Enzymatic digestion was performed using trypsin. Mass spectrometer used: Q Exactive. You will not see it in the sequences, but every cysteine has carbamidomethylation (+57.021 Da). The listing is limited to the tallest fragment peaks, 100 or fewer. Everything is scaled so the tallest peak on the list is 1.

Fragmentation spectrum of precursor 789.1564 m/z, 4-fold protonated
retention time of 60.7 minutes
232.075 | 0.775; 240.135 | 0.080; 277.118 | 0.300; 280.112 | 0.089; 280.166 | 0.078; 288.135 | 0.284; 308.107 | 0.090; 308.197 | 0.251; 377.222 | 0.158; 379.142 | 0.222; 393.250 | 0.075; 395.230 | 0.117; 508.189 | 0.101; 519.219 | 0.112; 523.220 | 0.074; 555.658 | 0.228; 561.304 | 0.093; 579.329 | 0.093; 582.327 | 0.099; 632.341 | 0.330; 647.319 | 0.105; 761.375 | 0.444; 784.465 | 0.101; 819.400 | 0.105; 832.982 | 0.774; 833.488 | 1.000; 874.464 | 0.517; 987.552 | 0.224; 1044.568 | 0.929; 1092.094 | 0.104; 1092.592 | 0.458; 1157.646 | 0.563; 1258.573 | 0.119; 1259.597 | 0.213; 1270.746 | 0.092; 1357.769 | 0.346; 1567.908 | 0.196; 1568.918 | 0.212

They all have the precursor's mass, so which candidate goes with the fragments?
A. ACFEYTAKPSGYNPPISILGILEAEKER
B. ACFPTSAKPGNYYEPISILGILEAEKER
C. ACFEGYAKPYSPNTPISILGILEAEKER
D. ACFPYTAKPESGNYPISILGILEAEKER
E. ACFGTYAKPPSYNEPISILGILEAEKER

Option: A; peptide: ACFEYTAKPSGYNPPISILGILEAEKER. Matches among the b and y ions: 18 for A, 14 for B, 15 for C, 14 for D and 14 for E.

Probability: 0.99
Peaks accounted for: 232.075 is b2; 277.118 is int(FE); 280.112 is int(CF-CO); 308.107 is int(CF); 308.197 is int(PPI); 379.142 is b3; 395.230 is int(PPIS); 508.189 is b4; 519.219 is int(PSGYN); 555.658 is y15+++; 561.304 is y4; 579.329 is y10++; 632.341 is y5; 761.375 is y6; 784.465 is y14++; 832.982 is y15++; 833.488 is y15++ isotope; 874.464 is y7; 987.552 is y8; 1044.568 is y9; 1092.094 is y20++; 1157.646 is y10; 1270.746 is y11; 1357.769 is y12; 1567.908 is y14; 1568.918 is y14 isotope